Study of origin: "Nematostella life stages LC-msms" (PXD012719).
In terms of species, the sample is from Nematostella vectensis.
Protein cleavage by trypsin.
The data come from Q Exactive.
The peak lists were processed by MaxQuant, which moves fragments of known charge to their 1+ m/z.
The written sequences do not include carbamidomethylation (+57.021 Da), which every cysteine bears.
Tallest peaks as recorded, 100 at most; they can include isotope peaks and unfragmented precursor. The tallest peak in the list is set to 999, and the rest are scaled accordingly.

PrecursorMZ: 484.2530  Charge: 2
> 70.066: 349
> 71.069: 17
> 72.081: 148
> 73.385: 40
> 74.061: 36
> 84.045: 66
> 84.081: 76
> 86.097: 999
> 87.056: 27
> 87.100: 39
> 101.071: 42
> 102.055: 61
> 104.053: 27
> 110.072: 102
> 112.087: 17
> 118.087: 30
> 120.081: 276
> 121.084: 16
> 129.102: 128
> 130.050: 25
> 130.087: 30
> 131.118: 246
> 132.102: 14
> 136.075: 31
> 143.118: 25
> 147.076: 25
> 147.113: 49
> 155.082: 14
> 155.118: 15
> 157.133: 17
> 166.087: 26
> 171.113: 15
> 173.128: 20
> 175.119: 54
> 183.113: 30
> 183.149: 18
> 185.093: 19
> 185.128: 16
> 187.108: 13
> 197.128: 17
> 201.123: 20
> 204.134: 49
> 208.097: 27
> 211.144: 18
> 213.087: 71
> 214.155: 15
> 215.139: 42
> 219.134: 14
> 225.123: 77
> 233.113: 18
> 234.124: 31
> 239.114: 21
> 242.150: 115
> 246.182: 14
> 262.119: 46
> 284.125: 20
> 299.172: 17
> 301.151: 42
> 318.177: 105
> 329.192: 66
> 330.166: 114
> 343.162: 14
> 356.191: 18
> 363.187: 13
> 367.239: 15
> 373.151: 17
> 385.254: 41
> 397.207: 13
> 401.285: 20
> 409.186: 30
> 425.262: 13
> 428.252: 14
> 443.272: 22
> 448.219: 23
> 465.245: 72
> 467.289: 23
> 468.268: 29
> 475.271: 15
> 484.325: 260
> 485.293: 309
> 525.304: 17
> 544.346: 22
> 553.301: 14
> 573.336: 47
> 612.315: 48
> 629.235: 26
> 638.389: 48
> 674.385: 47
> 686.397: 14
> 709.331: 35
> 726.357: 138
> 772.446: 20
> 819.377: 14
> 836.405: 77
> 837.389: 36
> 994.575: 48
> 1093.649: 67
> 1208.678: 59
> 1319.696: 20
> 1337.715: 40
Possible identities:
* LQNFFNGK [high]
PTMs: none
Formula: C45H66N12O12
Share of listed intensity explained: 43%
Backbone bonds with an ion: 6 of 7
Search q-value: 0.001
Protein match: Heat shock protein 70 (NEMVEDRAFT_v1g195315, A7T144)
Residues: 351-358
Peptide ends: one end was not made by the enzyme
Order not fixed by the main ion series: L1-Q2
Annotation:
imm L/I	86.097
imm F	120.081
y6	726.357
y1-H2O	129.102
b2	242.150
y3	318.177
b2-NH3	225.123
imm K-NH3	84.081
y4	465.245
imm Q-NH3	84.045
y2	204.134
y1	147.113
y5	612.315
y3-NH3	301.151
imm Q	101.071
imm L/I isotope	87.100
y7-NH3	837.389
y6-NH3	709.331
y1-NH3	130.087
internal NFF	409.186
imm N	87.056
y4-NH3	448.219
b3	356.191
imm F isotope	121.084
a2	214.155
y2-NH3	187.108